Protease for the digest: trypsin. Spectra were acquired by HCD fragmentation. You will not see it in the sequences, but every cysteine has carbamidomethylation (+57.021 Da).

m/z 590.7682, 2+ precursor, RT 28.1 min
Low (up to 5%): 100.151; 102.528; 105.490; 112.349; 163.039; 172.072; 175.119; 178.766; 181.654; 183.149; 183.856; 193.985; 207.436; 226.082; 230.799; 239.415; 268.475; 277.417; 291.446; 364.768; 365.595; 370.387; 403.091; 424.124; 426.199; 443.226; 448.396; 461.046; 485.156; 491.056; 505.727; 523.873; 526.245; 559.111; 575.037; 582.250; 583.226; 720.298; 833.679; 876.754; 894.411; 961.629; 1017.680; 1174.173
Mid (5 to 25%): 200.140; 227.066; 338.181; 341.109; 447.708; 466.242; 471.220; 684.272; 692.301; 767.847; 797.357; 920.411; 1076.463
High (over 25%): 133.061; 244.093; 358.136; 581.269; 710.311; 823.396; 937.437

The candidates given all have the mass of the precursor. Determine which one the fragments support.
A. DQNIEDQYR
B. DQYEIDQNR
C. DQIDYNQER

Answer: A
A count of matched b and y ions gives 10 for A, 3 for B and 3 for C.

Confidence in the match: high, 99%
Assignments: 175.119 [y1]; 338.181 [y2]; 466.242 [y3]; 581.269 [y4]; 710.311 [y5]; 823.396 [y6]; 937.437 [y7]; 244.093 [b2]; 358.136 [b3]; 471.220 [b4]; 692.301 [y5-18]; 920.411 [y7-17]; 226.082 [b2-18]; 227.066 [b2-17]; 341.109 [b3-17]; 443.226 [a4]; 582.250 [parent-17^2+]